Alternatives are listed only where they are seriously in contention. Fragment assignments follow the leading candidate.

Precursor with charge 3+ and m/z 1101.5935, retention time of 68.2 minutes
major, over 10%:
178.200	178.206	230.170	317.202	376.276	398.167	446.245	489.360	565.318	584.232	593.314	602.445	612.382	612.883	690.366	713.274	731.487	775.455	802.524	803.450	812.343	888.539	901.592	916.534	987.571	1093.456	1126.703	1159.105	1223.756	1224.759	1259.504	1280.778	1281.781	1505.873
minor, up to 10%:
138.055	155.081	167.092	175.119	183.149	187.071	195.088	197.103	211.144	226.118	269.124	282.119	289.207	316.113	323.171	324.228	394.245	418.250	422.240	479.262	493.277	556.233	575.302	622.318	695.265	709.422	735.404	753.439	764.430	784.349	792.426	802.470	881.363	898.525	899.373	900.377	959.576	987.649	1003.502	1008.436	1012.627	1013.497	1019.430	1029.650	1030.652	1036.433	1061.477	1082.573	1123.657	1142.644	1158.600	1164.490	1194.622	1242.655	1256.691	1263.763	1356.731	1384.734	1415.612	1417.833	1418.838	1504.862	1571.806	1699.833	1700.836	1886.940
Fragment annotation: 376.276 -> y1 | 489.360 -> y2 | 602.445 -> y3 | 731.487 -> y4 | 802.524 -> y5 | 901.592 -> y6 | 1029.650 -> y7 | 1126.703 -> y8 | 1223.756 -> y9 | 612.382 -> y9^2+ | 1280.778 -> y10 | 1417.833 -> y11 | 709.422 -> y11^2+ | 1504.862 -> y12 | 802.470 -> y13^2+ | 1158.600 -> y21^2+ | 317.202 -> b1 | 446.245 -> b2 | 593.314 -> b3 | 690.366 -> b4 | 803.450 -> b5 | 916.534 -> b6 | 987.571 -> b7 | 1384.734 -> b12 | 1699.833 -> b15 | 1012.627 -> y7-NH3 | 575.302 -> b3-H2O | 898.525 -> b6-H2O | 289.207 -> a1 | 418.250 -> a2 | 565.318 -> a3 | 775.455 -> a5 | 888.539 -> a6 | 959.576 -> a7 | 1356.731 -> a12 | 155.081 -> int(PG) | 167.092 -> int(HG-CO) | 183.149 -> int(PI-CO) | 187.071 -> int(GE) | 195.088 -> int(HG) | 211.144 -> int(PI) | 226.118 -> int(PQ) | 269.124 -> int(PGGG) | 282.119 -> int(SHG) | 316.113 -> int(EGE) | 323.171 -> int(PPQ) | 324.228 -> int(PIL) | 398.167 -> int(PGGGE) | 422.240 -> int(PPQV) | 493.277 -> int(PPQVA) | 622.318 -> int(PPQVAE) | 230.170 -> cleaved tag | 612.883 -> y9^2+ isotope | 1030.652 -> y7 isotope | 1224.759 -> y9 isotope | 1281.781 -> y10 isotope | 1418.838 -> y11 isotope | 1505.873 -> y12 isotope | 1700.836 -> b15 isotope
Call: (tmt)-SEFPILAPGGGEGEEVSHGPPQVAELLK(tmt)
Certainty: very high, 99%
Chemical formula: C143[13C]8H238N34[15N]2O46
Theoretical neutral mass: 3301.7600 Da
Mass error: -0.4 ppm
Share of listed intensity explained: 78%
Bonds covered: 21 of 27
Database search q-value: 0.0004
Species: Mus musculus
Observed mass: 3301.759 Da
Residues whose order the peaks leave open: P8-E12, G13-E15

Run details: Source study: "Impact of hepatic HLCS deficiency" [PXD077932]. The sample was prepared from Mus musculus. Sample details: run type: fraction series; material: liver; genotype: Hlcs floxed; time: 24 h fasted; tmt mix: eGFP-injected control and iCre-injected Hlcs liver knockout; fraction: 3. Protein digestion was performed with trypsin. MS2 spectra: HCD, acquired on Orbitrap Fusion Lumos.